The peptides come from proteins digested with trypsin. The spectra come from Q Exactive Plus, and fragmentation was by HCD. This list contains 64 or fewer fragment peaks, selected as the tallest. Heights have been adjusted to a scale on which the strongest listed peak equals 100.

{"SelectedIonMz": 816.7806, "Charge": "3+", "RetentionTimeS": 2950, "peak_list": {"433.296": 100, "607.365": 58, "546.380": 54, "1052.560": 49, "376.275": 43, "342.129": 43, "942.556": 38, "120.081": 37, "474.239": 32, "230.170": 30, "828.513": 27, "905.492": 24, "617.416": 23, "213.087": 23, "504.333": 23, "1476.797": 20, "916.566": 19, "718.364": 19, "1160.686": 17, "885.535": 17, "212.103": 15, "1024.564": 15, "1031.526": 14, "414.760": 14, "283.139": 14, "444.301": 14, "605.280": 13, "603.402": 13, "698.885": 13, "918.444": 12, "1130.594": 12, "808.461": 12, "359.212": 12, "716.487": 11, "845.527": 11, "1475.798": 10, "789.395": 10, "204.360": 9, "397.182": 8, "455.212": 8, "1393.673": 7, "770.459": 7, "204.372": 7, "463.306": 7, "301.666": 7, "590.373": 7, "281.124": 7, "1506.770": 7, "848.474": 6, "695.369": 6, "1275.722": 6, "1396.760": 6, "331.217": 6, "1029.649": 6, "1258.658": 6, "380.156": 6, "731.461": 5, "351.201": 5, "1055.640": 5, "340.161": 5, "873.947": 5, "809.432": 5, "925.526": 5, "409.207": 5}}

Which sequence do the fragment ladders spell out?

Taking the precursor at m/z 816.7806 with its charge of 3+, we get a neutral mass of 2447.320 Da.

y series, C-terminal end first, starting from the mass of water plus a proton (19.018):
y1 376.275: +357.257 = K(+229.16)
y2 433.296: +57.021 = G
y3 546.380: +113.084 = L/I
y4 617.416: +71.036 = A
y5 731.461: +114.045 = N
y6 828.513: +97.052 = P
y7 885.535: +57.022 = G
y8 942.556: +57.021 = G
y9 1055.640: +113.084 = L/I
y? 1396.760: +341.120 = a stretch that the mass alone does not identify
From: last y ion; to: whole peptide (MH+); difference: 1051.57 = a stretch that the mass alone does not identify

Reading the b ions from the N-terminus, with a proton (1.007) as the start:
b1 331.217: +330.210 = T with the terminal +229.16
b2 444.301: +113.084 = L/I
b3 607.365: +163.064 = Y
b? 848.474: +241.109 = a stretch that the mass alone does not identify
b? 905.492: +57.018 = G
b? 1052.560: +147.068 = F
b? 1393.673: +341.113 = a stretch that the mass alone does not identify
b? 1506.770: +113.097 = L/I

Putting the steps together: [TMT6plex]-TLY[gap 241.109]GF[gap 341.113]LGGPNALGK[TMT6plex]. This is not a full sequence. I and L are not distinguished.

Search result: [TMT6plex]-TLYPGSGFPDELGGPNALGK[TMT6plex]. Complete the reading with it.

241.109: PGS, 241.106 by calculation
341.113: PDE, 341.122 by calculation
The peptide's calculated mass is 2447.310 Da.

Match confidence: almost certain
Peak identities:
y1 376.28
y2 433.30
y3 546.38
y4 617.42
y5 731.46
y6 828.51
y6²⁺ 414.76
y7 885.54
y8 942.56
y9 1055.64
y12 1396.76
y12²⁺ 698.89
b1 331.22
b2 444.30
b3 607.37
b6 848.47
b7 905.49
b8 1052.56
b11 1393.67
b12 1506.77
y8-NH3 925.53
a8 1024.56
internal PN 212.10
internal PD 213.09
internal PNA 283.14
internal GPNA 340.16
internal PDE 342.13
internal PDEL 455.21
immonium F 120.08
intact tag 230.17
Probably co-isolated: [TMT6plex]-EDMIAELVQK[TMT6plex] [z=2] - b2 474.24, y2 504.33, y3 603.40, b3 605.28, y4 716.49, b4 718.36, b5 789.40, y5 845.53, y6 916.57, b6 918.44, y7 1029.65, b7 1031.53, b8 1130.59, y8 1160.69, b9 1258.66, y9 1275.72